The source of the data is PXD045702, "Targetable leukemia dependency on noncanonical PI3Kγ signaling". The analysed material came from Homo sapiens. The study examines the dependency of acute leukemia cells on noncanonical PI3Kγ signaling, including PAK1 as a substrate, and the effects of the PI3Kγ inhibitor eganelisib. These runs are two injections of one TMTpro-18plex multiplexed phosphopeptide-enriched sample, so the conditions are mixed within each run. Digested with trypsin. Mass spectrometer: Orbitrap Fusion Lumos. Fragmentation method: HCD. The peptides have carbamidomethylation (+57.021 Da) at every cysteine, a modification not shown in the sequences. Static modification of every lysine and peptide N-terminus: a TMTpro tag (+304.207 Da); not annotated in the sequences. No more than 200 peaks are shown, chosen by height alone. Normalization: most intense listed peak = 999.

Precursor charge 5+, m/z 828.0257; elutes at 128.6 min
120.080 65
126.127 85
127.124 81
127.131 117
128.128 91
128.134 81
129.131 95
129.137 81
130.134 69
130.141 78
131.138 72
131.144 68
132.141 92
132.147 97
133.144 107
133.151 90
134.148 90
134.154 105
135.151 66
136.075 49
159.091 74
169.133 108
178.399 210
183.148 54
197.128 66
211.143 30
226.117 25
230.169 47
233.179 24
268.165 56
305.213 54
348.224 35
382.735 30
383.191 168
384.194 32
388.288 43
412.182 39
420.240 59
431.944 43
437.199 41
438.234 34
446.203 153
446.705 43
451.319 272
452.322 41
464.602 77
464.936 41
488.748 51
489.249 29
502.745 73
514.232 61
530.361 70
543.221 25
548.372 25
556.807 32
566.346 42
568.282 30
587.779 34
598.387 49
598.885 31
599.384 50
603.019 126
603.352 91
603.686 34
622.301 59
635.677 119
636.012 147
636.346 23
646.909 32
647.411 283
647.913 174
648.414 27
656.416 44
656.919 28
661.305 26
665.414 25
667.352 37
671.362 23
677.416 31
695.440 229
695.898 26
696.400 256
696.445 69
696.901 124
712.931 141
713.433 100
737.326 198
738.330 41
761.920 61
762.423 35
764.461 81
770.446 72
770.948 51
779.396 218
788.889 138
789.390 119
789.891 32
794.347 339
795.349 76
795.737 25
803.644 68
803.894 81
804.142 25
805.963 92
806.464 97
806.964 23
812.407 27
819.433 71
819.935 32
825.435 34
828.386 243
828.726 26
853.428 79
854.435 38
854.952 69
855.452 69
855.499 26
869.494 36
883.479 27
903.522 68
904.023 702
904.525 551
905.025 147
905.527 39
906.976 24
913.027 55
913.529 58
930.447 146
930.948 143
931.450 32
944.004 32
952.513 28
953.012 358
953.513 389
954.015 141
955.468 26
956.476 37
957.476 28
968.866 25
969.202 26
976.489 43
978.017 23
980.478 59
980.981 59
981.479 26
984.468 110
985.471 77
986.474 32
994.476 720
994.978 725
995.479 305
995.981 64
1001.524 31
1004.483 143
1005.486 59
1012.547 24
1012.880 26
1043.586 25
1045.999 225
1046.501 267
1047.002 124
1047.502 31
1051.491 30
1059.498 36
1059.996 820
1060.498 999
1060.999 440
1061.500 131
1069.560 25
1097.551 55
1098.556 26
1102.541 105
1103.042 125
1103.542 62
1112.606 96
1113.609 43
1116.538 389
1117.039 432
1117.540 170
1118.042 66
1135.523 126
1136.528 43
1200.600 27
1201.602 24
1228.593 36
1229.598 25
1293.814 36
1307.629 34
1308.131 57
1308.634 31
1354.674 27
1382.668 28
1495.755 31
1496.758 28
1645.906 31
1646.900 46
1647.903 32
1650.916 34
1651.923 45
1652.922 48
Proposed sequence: DSDDGPIMWVRPGEQMIPVADMPKS(+79.97)PFK (0.99)
Modified residues: phosphorylation on S25 | Chemical formula: C163[13C]21H291N38[15N]6O54PS3 | Calculated mass: 4135.0804 Da | Share of listed intensity explained: 75% | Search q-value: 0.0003 | From protein: Lysine-specific demethylase RSBN1L (RSBN1L, Q6PCB5) | Position in protein: 512-539 | Neutral mass: 4135.092 Da | Stretches of unproven order: S2-D3, P6-I7, W9-R11, P12-E14, P18-V19, P23-S25
Assignments: 120.080 -> imm(F), 126.127 -> reporter, 127.124 -> reporter, 127.131 -> reporter, 128.128 -> reporter, 128.134 -> reporter, 129.131 -> reporter, 129.137 -> reporter, 130.134 -> reporter, 130.141 -> reporter, 131.138 -> reporter, 131.144 -> reporter, 132.141 -> reporter, 132.147 -> reporter, 133.144 -> reporter, 133.151 -> reporter, 134.148 -> reporter, 134.154 -> reporter, 135.151 -> reporter, 159.091 -> imm(W), 169.133 -> int PV-CO, 183.148 -> int PI-CO, 197.128 -> int PV, 211.143 -> int PI, 268.165 -> int GPI, 305.213 -> intact tag, 348.224 -> y3++, 382.735 -> y4-H3PO4++, 383.191 -> int DGPI, 384.194 -> int DGPI M+1, 412.182 -> int PGEQ, 420.240 -> b1, 451.319 -> y1, 452.322 -> y1 M+1, 464.602 -> y6+++, 464.936 -> y6+++ M+1, 514.232 -> int PVADM, 530.361 -> int PK, 543.221 -> int PGEQM, 598.387 -> y2, 622.301 -> b3, 635.677 -> y11+++, 636.012 -> y11+++ M+1, 636.346 -> y11+++ M+2, 647.411 -> y6-H3PO4++, 647.913 -> y6-H3PO4++ M+1, 648.414 -> y6-H3PO4++ M+2, 695.440 -> y3, 696.400 -> y6++, 696.445 -> y3 M+1, 696.901 -> y6++ M+1, 712.931 -> y7-H3PO4++, 713.433 -> y7-H3PO4++ M+1, 737.326 -> b4, 738.330 -> b4 M+1, 761.920 -> y7++, 762.423 -> y7++ M+1, 764.461 -> y4-H3PO4, 770.446 -> y8-H3PO4++, 770.948 -> y8-H3PO4++ M+1, 788.889 -> b11++, 789.390 -> b11++ M+1, 789.891 -> b11++ M+2, 794.347 -> b5, 795.349 -> b5 M+1, 805.963 -> y9-H3PO4++, 806.464 -> y9-H3PO4++ M+1, 806.964 -> y9-H3PO4++ M+2, 819.433 -> y8++, 819.935 -> y8++ M+1, 854.952 -> y9++, 855.452 -> y9++ M+1, 855.499 -> y10-H3PO4++, 904.023 -> y11-H3PO4++, 904.525 -> y11-H3PO4++ M+1, 905.025 -> y11-H3PO4++ M+2, 905.527 -> y11-H3PO4++ M+3, 930.447 -> b14++, 930.948 -> b14++ M+1, 931.450 -> b14++ M+2, 944.004 -> y11-H2O++, 953.012 -> y11++, 953.513 -> y11++ M+1, 954.015 -> y11++ M+2, 976.489 -> a7, 994.476 -> b15++, 994.978 -> b15++ M+1, 995.479 -> b15++ M+2, 995.981 -> b15++ M+3, 1004.483 -> b7, 1005.486 -> b7 M+1, 1051.491 -> b16-NH3++, 1059.996 -> b16++, 1060.498 -> b16++ M+1, 1060.999 -> b16++ M+2, 1061.500 -> b16++ M+3, 1116.538 -> b17++, 1117.039 -> b17++ M+1, 1117.540 -> b17++ M+2, 1118.042 -> b17++ M+3, 1135.523 -> b8, 1136.528 -> b8 M+1, 1293.814 -> y6-H3PO4, 1307.629 -> b21++, 1308.131 -> b21++ M+1, 1308.634 -> b21++ M+2